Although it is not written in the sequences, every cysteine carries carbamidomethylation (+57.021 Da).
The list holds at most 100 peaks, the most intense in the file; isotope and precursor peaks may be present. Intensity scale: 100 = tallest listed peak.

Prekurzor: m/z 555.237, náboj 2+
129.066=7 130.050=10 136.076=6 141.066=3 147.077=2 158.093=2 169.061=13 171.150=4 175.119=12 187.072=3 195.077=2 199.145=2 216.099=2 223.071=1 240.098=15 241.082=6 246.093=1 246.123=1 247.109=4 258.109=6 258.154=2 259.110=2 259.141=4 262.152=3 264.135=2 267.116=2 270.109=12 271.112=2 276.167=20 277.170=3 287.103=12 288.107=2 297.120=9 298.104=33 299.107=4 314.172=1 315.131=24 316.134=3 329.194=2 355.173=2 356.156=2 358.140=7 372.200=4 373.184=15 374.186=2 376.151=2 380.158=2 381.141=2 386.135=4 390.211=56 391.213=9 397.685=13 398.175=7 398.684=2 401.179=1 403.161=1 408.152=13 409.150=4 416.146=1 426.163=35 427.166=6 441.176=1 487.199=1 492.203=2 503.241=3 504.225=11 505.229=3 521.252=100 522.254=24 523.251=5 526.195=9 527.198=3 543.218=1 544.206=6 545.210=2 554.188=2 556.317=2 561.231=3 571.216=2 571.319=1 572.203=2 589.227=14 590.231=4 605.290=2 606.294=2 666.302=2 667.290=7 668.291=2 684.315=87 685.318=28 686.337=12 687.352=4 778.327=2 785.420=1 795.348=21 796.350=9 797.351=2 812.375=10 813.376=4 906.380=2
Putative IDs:
1. (pyro)-QGEQYMNTR	99%
Elemental formula: C45H68N14O17S
Cleavages seen: 7 of 8
From protein: Inositol polyphosphate-5-phosphatase A (INPP5A, Q14642)
Taxon: Homo sapiens
Observed mass: 1108.459 Da
Order taken from the database: Q1-G2
Fragment ions:
mz,ion
136.076,immonium Y
141.066,a2
158.093,y1-NH3
169.061,b2
175.119,y1
187.072,int GE
216.099,int NT
240.098,int EQ-H2O
246.093,int MN
258.109,int EQ
258.154,y2-H2O
259.110,int EQ iso1
259.141,y2-NH3
270.109,a3
271.112,a3 iso1
276.167,y2
277.170,y2 iso1
297.120,int GEQ-H2O
298.104,b3
299.107,b3 iso1
315.131,int GEQ
316.134,int GEQ iso1
372.200,y3-H2O
373.184,y3-NH3
374.186,y3-NH3 iso1
390.211,y3
391.213,y3 iso1
397.685,y6-H2O^2
398.175,y6-NH3^2
408.152,b4-H2O
426.163,b4
427.166,b4 iso1
503.241,y4-H2O
504.225,y4-NH3
505.229,y4-NH3 iso1
521.252,y4
522.254,y4 iso1
561.231,a5
571.216,b5-H2O
572.203,b5-NH3
589.227,b5
590.231,b5 iso1
666.302,y5-H2O
667.290,y5-NH3
668.291,y5-NH3 iso1
684.315,y5
685.318,y5 iso1
795.348,y6-NH3
796.350,y6-NH3 iso1
797.351,y6-NH3 iso2
812.375,y6
813.376,y6 iso1

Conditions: The origin of the sample is Homo sapiens. The digest was prepared with trypsin. Fragmentation was carried out by HCD.